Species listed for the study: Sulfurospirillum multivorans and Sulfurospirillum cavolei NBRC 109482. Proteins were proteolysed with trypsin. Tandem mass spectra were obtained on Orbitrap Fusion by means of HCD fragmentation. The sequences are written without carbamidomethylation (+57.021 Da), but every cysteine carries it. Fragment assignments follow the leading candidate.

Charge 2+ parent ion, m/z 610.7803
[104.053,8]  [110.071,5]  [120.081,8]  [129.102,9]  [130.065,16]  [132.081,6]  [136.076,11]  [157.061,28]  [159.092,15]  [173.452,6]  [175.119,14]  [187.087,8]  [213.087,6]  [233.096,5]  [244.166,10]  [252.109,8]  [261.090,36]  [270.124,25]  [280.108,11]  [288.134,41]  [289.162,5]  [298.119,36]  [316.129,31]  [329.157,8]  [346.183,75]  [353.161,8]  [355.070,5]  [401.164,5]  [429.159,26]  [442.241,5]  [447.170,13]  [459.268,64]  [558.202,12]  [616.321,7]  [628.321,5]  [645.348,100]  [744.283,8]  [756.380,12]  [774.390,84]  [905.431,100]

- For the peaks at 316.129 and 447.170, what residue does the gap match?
  The spacing comes out at 131.041. That corresponds to methionine (M), residue mass 131.040.

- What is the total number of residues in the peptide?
  9 residues in total.

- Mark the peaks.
  y7 at 905.431; y5 at 645.348; y6 at 774.390; y3 at 346.183; y4 at 459.268; a2 at 288.134; b2-H2O at 298.119; internal ME at 261.090; b2 at 316.129; b3-H2O at 429.159; immonium W at 159.092; y1 at 175.119; b3 at 447.170; b4-H2O at 558.202; y6-H2O at 756.380; b5-H2O at 744.283; y3-NH3 at 329.157; immonium M at 104.053; y5-NH3 at 628.321; y2 at 289.162; internal ME-CO at 233.096; y4-NH3 at 442.241

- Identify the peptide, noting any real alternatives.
  EWMEWIGNR
Assignment confidence: 99%

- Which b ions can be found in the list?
  b2 and b3.

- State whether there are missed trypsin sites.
  Count: 0.